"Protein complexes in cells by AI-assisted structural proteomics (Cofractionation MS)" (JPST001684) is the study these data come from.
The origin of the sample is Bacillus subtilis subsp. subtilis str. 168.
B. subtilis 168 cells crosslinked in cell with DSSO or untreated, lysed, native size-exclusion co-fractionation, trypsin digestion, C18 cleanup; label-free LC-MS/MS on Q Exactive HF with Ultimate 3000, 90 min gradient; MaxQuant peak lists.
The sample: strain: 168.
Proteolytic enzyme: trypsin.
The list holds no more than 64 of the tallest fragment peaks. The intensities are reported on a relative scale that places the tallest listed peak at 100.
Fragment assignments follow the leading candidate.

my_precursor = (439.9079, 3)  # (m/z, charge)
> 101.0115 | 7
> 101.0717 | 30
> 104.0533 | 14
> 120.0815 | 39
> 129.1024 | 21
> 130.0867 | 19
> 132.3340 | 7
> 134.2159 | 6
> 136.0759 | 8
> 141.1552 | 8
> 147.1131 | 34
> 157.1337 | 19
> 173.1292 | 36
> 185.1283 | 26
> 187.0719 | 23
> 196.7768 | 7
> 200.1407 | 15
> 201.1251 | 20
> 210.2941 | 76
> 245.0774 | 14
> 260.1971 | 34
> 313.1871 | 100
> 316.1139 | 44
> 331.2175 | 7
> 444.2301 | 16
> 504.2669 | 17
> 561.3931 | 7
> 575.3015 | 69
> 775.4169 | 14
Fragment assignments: Imm-Q 101.0717, Imm-M 104.0533, y1-H2O 129.1024, y1-NH3 130.0867, y1 147.1131, a2 157.1337, int(SL-CO) 173.1292, b2 185.1283, int(AD) 187.0719, int(SL) 201.1251, int(DE) 245.0774, y2 260.1971, b3 313.1871, int(ADE) 316.1139, b4 444.2301, y4 504.2669, y5 575.3015, y7 775.4169
Proposed peptide: LAQMVSLADEIK
Confidence: almost certain
Modified residues: none | Elemental formula: C57H100N14O19S | Calculated mass: 1316.7010 Da | Backbone bonds with an ion: 8 of 11 | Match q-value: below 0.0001 | Taxon: Bacillus subtilis | Neutral mass: 1316.702 Da